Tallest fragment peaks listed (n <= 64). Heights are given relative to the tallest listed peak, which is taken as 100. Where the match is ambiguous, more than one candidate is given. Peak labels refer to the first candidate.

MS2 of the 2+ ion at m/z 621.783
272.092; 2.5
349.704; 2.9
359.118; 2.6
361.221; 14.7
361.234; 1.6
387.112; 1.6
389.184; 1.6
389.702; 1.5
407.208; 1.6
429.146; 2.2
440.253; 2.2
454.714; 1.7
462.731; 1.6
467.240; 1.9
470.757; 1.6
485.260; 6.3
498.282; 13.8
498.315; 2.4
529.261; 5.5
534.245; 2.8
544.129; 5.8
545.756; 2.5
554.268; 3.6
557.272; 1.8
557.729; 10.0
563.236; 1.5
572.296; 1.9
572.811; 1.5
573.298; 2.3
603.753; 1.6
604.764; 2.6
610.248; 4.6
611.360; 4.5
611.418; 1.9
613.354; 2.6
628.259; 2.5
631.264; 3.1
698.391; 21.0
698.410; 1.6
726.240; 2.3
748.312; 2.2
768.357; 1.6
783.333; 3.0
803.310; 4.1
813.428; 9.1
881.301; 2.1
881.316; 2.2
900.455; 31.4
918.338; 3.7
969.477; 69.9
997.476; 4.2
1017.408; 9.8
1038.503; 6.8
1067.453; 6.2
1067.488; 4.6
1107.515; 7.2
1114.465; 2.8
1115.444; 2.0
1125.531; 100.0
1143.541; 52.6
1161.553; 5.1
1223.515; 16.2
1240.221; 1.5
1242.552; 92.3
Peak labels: 440.253 is b4, 557.729 is y9^2, 631.264 is y4, 803.310 is y6, 918.338 is y7, 1017.408 is y8, 1114.465 is y9, 1242.552 is precursor
Peptide call: KPVDGDNY(ph)VR
Confidence in the match: 0.90
Could also be: none found
Modified residues: phosphorylation on Y8
Molecular formula: C50H80N15O20P
Calculated mass: 1241.5442 Da
Bonds covered: 5 of 9
Measured neutral mass: 1241.551 Da
Residues the ladder does not order: G5-D6, N7-R10

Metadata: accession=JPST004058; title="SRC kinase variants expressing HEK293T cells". This sample is of Homo sapiens origin. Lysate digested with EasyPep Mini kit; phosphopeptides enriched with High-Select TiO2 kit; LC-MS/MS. Sample conditions: strain: HEK293T; material: cell lysate; extract: TiO2 phosphopeptide enrichment. Proteins were cut into peptides with trypsin.